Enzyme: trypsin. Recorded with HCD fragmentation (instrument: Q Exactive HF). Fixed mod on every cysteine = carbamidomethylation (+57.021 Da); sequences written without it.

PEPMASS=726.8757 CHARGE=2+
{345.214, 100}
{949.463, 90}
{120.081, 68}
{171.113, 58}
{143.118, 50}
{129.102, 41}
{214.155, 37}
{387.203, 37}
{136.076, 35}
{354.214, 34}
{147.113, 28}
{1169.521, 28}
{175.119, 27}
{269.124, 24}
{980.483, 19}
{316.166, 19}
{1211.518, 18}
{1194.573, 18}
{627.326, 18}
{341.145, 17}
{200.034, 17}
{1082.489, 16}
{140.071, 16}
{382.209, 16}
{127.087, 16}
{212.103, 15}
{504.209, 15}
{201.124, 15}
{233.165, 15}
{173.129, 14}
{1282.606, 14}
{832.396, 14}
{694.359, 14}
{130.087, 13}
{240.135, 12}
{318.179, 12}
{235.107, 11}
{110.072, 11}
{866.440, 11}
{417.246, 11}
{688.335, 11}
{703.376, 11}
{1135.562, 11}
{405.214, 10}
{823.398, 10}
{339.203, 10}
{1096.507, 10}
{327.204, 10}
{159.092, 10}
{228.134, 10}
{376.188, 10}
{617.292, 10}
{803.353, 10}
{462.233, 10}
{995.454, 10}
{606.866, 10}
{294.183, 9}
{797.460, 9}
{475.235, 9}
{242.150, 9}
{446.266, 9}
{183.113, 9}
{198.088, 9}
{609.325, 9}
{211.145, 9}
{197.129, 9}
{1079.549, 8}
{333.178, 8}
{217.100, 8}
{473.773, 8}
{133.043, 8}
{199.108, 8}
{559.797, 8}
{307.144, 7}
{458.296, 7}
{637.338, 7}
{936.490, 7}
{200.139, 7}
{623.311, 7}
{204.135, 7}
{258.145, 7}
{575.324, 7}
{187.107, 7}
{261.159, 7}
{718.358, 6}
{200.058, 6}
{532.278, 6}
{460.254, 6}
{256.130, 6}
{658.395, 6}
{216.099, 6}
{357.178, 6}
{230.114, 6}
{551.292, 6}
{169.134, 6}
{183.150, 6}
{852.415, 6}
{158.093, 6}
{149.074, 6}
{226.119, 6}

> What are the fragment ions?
{"147.113": "y1 +K", "333.178": "y3 +AD", "446.266": "y4 +L", "609.325": "y5 +Y", "852.415": "y7 +NE", "949.463": "y8 +P", "475.235": "y8(2+)", "1135.562": "y10 +SV", "171.113": "b2 +AV", "318.179": "b3 +F", "405.214": "b4 +S", "129.102": "y1-H2O", "130.087": "y1-NH3", "387.203": "b4-H2O", "143.118": "a2", "718.358": "parent-NH3(2+)", "341.145": "internal-PNE", "504.209": "internal-PNEY", "617.292": "internal-PNEYL", "688.335": "internal-PNEYLA", "120.081": "imm(F)", "136.076": "imm(Y)"}

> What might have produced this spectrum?
1. AVFSVPNEYLADK | 0.99
Likely also present: IFDVNYQISAER, charge 2, m/z 727.87; its peaks: y1 175.119, b2 261.159, b3 376.188, y4 462.233, y6 703.376, y7 866.440, y8 980.483, y9 1079.549, y10 1194.573